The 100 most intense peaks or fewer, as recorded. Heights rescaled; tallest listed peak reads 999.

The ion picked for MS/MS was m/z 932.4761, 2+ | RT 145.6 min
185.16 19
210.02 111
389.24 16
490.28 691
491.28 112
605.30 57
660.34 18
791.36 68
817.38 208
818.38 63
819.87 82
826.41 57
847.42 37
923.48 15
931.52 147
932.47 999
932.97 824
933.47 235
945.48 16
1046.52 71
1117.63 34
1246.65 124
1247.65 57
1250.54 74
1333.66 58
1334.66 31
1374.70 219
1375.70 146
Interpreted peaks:
y4: 490.28
y5 +D: 605.30
y7 +PD: 817.38
y8 +K: 945.48
y9 +T: 1046.52
y11 +SL: 1246.65
y12 +S: 1333.66
y15++ +GNF: 826.41
b13: 1374.70
a2: 185.16
p-H2O++: 923.48
y4 isotope: 491.28
y7 isotope: 818.38
y11 isotope: 1247.65
y12 isotope: 1334.66
b13 isotope: 1375.70
Top candidate: VIGNFSSLTKPDDPAFR
Confidence: 0.90
Calculated mass: 1862.9527 Da; Bond coverage: 8 of 16; Protein match: Glutathione peroxidase (PP_1686, Q88M88); Location: 175-191; Measured neutral mass: 1862.938 Da; Residues whose order the peaks leave open: V1-I2, G3-F5, S7-L8, P11-D12, P14-R17

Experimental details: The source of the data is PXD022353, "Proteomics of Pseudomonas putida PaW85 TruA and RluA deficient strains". Taxonomy: Pseudomonas putida KT2440. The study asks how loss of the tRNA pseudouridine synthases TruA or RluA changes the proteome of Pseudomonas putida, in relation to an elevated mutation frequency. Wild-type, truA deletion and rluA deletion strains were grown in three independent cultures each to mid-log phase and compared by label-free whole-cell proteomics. Experimental condition: strain: PaW85 (KT2440 isogenic); material: whole cells; genotype: rluA deletion; medium: M9 glucose + casamino acids; time: mid-log phase. The sample was digested using trypsin. What were the spectra measured on? LTQ Orbitrap XL.